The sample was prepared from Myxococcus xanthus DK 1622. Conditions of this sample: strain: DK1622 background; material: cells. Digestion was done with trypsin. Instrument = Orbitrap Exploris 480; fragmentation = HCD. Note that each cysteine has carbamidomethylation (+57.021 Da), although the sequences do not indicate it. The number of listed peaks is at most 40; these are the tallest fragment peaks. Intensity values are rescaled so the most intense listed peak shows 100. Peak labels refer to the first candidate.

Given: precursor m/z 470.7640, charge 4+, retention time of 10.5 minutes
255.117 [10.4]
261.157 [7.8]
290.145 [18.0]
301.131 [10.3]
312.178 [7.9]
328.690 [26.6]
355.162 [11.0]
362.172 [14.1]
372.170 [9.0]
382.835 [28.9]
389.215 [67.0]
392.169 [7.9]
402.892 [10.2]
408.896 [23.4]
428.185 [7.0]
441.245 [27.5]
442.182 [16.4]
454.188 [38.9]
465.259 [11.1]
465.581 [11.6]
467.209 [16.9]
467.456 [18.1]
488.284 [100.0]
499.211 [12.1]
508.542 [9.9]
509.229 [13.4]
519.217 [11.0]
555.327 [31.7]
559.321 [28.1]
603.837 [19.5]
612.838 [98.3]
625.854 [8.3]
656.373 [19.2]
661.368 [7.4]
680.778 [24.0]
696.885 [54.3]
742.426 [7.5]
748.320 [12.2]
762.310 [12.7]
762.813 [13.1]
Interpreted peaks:
290.145  y2+
389.215  y3+
488.284  y4+
559.321  y5+
656.373  y6+
328.690  y6++
742.426  b6+
555.327  b10++
612.838  b11++
408.896  b11+++
661.368  b12++
441.245  b12+++
696.885  b13++
603.837  b11-H2O++
355.162  internal-PAAD
Top hit: TRLENKKPAADPAVVDR
Assignment confidence: 90%
Mass error: -0.4 ppm
Share of listed intensity explained: 61%
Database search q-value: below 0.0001
Protein: Pentapeptide repeat protein (MXAN_5913, Q1CZX3)
Position in protein: 244-260
Protein's organism: Myxococcus xanthus